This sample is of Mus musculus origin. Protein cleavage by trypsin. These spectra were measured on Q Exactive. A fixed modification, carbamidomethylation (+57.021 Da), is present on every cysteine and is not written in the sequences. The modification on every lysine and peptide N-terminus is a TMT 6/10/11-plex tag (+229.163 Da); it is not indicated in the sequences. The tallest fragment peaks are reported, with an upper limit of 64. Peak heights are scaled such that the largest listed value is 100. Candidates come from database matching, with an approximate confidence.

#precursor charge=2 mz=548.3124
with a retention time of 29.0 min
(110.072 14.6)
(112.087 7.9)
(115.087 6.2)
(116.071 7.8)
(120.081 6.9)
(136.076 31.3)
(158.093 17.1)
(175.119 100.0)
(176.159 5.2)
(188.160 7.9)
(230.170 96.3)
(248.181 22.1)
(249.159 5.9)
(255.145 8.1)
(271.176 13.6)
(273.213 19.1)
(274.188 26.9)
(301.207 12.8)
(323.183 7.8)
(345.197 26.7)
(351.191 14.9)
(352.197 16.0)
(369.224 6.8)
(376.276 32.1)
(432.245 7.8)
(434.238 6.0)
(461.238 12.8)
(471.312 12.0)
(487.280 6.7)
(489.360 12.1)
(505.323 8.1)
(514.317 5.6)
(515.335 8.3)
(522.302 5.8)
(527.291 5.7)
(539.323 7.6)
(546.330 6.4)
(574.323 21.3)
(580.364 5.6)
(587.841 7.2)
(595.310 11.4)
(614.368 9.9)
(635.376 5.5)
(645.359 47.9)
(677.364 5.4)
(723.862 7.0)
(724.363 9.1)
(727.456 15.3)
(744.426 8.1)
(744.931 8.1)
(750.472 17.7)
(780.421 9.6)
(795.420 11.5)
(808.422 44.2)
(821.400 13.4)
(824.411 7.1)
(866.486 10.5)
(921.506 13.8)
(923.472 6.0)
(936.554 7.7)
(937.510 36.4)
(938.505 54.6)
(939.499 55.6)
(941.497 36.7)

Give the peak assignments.
- y1, 175.119
- y4, 522.302
- y6, 795.420
- b1, 301.207
- b2, 461.238
- b3, 574.323
- b4, 645.359
- b5, 808.422
- b6, 921.506
- y1-NH3, 158.093
- y2-NH3, 271.176
- y3-NH3, 434.238
- a1, 273.213
- a3, 546.330
- R-NH3 immonium, 112.087
- Y immonium, 136.076
- cleaved tag, 230.170

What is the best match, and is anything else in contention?
ACIAYIR [near certain, 98%]

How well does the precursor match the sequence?
The mass error is -0.6 ppm, as the calculated m/z is 548.3127.

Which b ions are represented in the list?
b1, b2, b3, b4, b5 and b6.